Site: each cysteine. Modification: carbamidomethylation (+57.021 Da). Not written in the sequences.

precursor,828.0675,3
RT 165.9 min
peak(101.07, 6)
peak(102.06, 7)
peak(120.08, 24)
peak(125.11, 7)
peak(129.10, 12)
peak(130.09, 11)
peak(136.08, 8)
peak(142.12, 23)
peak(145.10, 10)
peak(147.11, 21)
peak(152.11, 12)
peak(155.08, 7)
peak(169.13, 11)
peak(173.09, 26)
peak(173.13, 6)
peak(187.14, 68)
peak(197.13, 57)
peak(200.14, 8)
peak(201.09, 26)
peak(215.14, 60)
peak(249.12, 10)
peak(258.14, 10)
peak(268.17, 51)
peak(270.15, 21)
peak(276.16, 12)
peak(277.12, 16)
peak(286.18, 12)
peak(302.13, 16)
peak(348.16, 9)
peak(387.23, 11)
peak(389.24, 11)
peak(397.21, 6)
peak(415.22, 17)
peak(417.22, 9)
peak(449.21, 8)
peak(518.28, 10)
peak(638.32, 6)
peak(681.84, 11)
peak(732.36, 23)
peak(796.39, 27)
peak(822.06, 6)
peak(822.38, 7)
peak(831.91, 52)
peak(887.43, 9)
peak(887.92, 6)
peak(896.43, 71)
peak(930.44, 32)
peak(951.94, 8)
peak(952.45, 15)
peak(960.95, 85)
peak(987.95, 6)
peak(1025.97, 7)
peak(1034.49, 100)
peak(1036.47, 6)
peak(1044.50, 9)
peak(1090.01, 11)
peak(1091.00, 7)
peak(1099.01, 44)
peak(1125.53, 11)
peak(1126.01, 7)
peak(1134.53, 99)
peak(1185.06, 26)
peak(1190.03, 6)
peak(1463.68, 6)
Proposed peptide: LTAEFEEAQTSACRLQEELEK (prob. 99%)
Molecular formula: C104H168N28O40S; Theoretical neutral mass: 2481.1693 Da; Mass error: +4.6 ppm; Protein's organism: Homo sapiens; Observed mass: 2481.181 Da; Stretches of unproven order: A12-E17
Annotated peaks: 147.11 = y1 +K, 276.16 = y2 +E, 389.24 = y3 +L, 518.28 = y4 +E, 638.32 = y10++, 681.84 = y11++ +S, 732.36 = y12++ +T, 796.39 = y13++ +Q, 831.91 = y14++ +A, 896.43 = y15++ +E, 960.95 = y16++ +E, 1034.49 = y17++ +F, 1099.01 = y18++ +E, 1134.53 = y19++ +A, 1185.06 = y20++ +T, 215.14 = b2 +LT, 286.18 = b3 +A, 415.22 = b4 +E, 129.10 = y1-H2O, 130.09 = y1-NH3, 258.14 = y2-H2O, 887.43 = y15-H2O++, 887.92 = y15-NH3++, 951.94 = y16-H2O++, 952.45 = y16-NH3++, 1025.97 = y17-NH3++, 1090.01 = y18-H2O++, 1125.53 = y19-H2O++, 1126.01 = y19-NH3++, 197.13 = b2-H2O, 268.17 = b3-H2O, 397.21 = b4-H2O, 187.14 = a2, 387.23 = a4, 822.06 = precursor-H2O+++, 822.38 = precursor-NH3+++, 145.10 = TA-CO internal, 155.08 = TA-H2O internal, 173.09 = TA internal, 201.09 = AE internal, 249.12 = EF-CO internal, 277.12 = EF internal, 302.13 = TAE internal, 348.16 = AEF internal, 449.21 = TAEF internal, 101.07 = imm(Q), 102.06 = imm(E), 120.08 = imm(F)

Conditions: Species sampled: Homo sapiens. Sample conditions: material: colorectal tissue, microdissected cells (FFPE); clinical group: adenoma. Digestion enzyme: trypsin. Fragment ions were generated by HCD.